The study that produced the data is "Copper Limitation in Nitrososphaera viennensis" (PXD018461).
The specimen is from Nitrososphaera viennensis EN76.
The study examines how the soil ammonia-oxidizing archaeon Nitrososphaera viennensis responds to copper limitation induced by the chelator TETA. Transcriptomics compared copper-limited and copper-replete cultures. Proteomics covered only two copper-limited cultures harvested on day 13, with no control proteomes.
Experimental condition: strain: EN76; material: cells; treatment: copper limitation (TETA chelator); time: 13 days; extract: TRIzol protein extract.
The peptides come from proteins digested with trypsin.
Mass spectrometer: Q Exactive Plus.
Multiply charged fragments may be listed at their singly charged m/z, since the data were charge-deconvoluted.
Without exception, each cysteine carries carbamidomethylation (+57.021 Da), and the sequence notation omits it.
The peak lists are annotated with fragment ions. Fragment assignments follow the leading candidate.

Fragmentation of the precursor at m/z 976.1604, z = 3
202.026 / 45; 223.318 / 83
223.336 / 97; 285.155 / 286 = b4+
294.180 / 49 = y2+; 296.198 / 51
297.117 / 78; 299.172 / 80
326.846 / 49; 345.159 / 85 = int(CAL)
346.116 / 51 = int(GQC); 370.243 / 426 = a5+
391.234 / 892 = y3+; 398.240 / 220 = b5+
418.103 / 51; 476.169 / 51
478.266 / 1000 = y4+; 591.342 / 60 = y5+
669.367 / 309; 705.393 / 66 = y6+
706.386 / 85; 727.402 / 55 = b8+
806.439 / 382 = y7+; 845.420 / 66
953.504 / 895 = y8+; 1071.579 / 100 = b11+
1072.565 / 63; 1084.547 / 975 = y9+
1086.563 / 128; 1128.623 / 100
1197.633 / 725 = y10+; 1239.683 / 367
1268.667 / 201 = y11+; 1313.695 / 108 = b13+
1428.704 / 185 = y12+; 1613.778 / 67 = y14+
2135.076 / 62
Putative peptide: GVAGIESLSKELEGQCALMFTNISPFK (prob. 0.99)
Chemical formula: C129H208N32O41S2
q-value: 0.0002
Source protein: Large ribosomal subunit protein uL10 (rpl10p, A0A060HH77)